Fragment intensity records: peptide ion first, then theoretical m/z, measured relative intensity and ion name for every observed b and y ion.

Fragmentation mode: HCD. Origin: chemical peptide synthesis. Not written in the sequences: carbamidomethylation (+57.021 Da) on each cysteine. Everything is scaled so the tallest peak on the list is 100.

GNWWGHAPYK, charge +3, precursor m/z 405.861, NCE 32
147.113 56 y1
172.072 35 b2
204.118 5 y3^2
239.637 1 y4^2
308.166 24 y5^2
310.176 34 y2
336.677 47 y6^2
358.151 2 b3
407.229 100 y3
429.716 23 y7^2
478.266 69 y4
522.756 4 y8^2
615.325 12 y5
672.346 58 y6
858.426 16 y7

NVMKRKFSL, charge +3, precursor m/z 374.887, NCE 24
132.102 14 y1
214.119 6 b2
219.134 3 y2
366.202 2 y3
389.750 2 y6^2
455.271 100 y7^2
494.297 5 y4
496.279 7 b8^2
504.805 52 y8^2
778.493 2 y6

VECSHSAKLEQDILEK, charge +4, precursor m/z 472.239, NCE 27
147.113 11 y1
229.118 7 b2
276.155 4 y2
389.239 7 y3
462.210 6 b12^3
470.924 6 y12^3
494.271 2 y8^2
499.935 9 y13^3
502.324 6 y4
553.279 60 y14^3
558.319 1 y9^2
593.838 2 y10^2
596.293 100 y15^3
617.350 4 y5
635.298 5 b11^2
637.354 11 y11^2
692.812 9 b12^2
705.883 5 y12^2
745.409 8 y6
749.399 15 y13^2
874.452 6 y7
987.536 2 y8

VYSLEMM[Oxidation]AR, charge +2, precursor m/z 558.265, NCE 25
175.119 6 y1
246.156 2 y2
263.139 29 b2
327.141 1 y5^2
350.171 9 b3
383.683 2 y6^2
427.199 5 y7^2
463.255 1 b4
508.731 14 y8^2
524.232 8 y4
592.298 1 b5
653.275 21 y5
766.359 14 y6
853.391 100 y7
870.374 1 b7
1016.454 12 y8

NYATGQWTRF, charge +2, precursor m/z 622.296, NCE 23
166.086 4 y1
278.114 85 b2
322.187 11 y2
349.151 53 b3
397.701 1 y6^2
423.235 14 y3
448.225 2 y7^2
450.198 17 b4
483.743 6 y8^2
507.220 2 b5
539.757 9 b9^2
565.275 9 y9^2
609.314 22 y4
635.278 4 b6
737.373 10 y5
794.394 49 y6
821.358 2 b7
895.442 77 y7
922.405 2 b8
966.479 100 y8
1078.506 1 b9
1129.542 1 y9

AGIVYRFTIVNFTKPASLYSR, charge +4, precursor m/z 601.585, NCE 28
129.066 4 b2
175.119 8 y1
242.150 22 b3
341.218 6 b4
397.214 7 y7^2
425.214 7 y3
461.261 9 y8^2
499.280 4 y13^3
585.319 20 y10^2
642.341 61 y11^2
688.374 63 y17^3
691.875 31 y12^2
721.397 100 y18^3
748.417 14 y13^2
759.091 13 y19^3
778.099 33 y20^3
793.420 73 y7
798.941 7 y14^2
872.475 5 y15^2
908.499 12 b8
921.515 6 y8
1021.583 13 b9
1022.563 13 y9
1071.591 6 b19^2

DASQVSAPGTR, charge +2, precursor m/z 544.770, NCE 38
175.119 13 y1
187.071 32 b2
274.103 11 b3
276.167 1 y2
333.188 3 y3
402.162 6 b4
430.241 62 y4
501.278 31 y5
588.310 100 y6
687.378 55 y7
815.437 10 y8
902.469 11 y9

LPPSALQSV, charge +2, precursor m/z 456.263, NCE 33
118.086 75 y1
205.118 100 y2
211.144 36 b2
308.197 6 b3
466.266 95 b5
579.350 62 b6
707.409 19 b7

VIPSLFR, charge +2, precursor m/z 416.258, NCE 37
175.119 37 y1
213.160 8 b2
310.182 12 y5^2
322.187 11 y2
435.271 23 y3
522.303 100 y4
619.356 88 y5
732.440 1 y6

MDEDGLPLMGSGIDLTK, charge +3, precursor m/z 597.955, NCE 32
147.113 11 y1
247.075 26 b2
248.160 6 y2
361.245 9 y3
376.117 9 b3
461.239 4 y9^2
476.271 17 y4
491.144 10 b4
548.166 13 b5
566.308 18 y11^2
646.377 10 y6
661.250 100 b6
733.409 16 y7
758.303 36 b7
790.430 70 y8
871.387 35 b8
921.471 62 y9
1034.555 10 y10
1131.608 18 y11

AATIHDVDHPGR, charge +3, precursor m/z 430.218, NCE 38
143.081 24 b2
165.100 14 y3^2
175.119 74 y1
232.140 8 y2
233.630 9 y4^2
244.129 15 b3
329.193 100 y3
398.191 7 y7^2
466.252 76 y4
466.720 44 y8^2
581.279 12 y5
680.347 20 y6
795.374 47 y7
932.433 13 y8

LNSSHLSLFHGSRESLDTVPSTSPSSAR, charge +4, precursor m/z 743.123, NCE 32
175.119 8 y1
228.134 9 b2
259.140 9 y5^2
302.656 1 y6^2
315.166 2 b3
333.188 2 y3
402.198 1 b4
420.220 5 y4
445.222 53 y9^2
494.757 1 y10^2
517.273 35 y5
539.257 7 b5
568.796 1 b10^2
604.305 20 y6
627.646 15 b17^3
652.341 12 b6
661.329 16 b18^3
694.352 2 b19^3
705.353 28 y7
739.373 6 b7
744.373 10 y21^3
783.395 2 b14^2
792.385 34 y8
818.407 3 b23^3
826.911 4 b15^2
852.457 4 b8
883.453 4 b16^2
889.437 100 y9
917.451 6 y18^2
932.458 6 b27^3
940.966 30 b17^2
991.490 30 b18^2
999.526 5 b9
1041.024 12 b19^2
1136.585 3 b10

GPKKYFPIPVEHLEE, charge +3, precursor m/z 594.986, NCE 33
148.060 9 y1
155.081 8 b2
277.103 3 y2
283.176 6 b3
361.205 8 b6^2
390.187 3 y3
409.732 67 b7^2
411.271 5 b4
426.709 32 y7^2
466.274 51 b8^2
514.800 1 b9^2
527.246 25 y4
574.335 6 b5
628.856 2 b11^2
656.289 13 y5
697.385 3 b12^2
721.403 38 b6
753.927 1 b13^2
755.357 8 y6
818.448 5 b14^2
818.456 5 b7
852.410 100 y7
931.540 11 b8
965.494 2 y8
1062.547 2 y9

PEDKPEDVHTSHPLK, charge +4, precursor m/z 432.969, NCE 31
147.113 89 y1
179.128 13 y3^2
227.103 37 b2
235.616 2 b4^2
247.658 9 y4^2
260.197 27 y2
273.821 4 y7^3
284.142 2 b5^2
291.174 6 y5^2
306.843 6 y8^3
341.698 16 y6^2
342.130 40 b3
348.664 3 b6^2
349.830 19 b9^3
357.250 100 y3
383.512 7 b10^3
406.177 33 b7^2
410.227 24 y7^2
420.551 9 y11^3
455.711 13 b8^2
458.209 29 b12^3
459.761 29 y8^2
470.225 21 b4
490.560 6 b13^3
494.309 11 y4
501.591 10 y13^3
517.275 9 y9^2
524.241 23 b9^2
528.255 8 b14^3
544.606 14 y14^3
574.765 14 b10^2
581.341 18 y5
581.796 6 y10^2
618.281 13 b11^2
630.323 42 y11^2
682.388 33 y6
686.810 39 b12^2
694.370 3 y12^2
735.336 2 b13^2
811.347 15 b7
819.447 4 y7
910.415 8 b8
1148.522 2 b10
1387.733 2 y12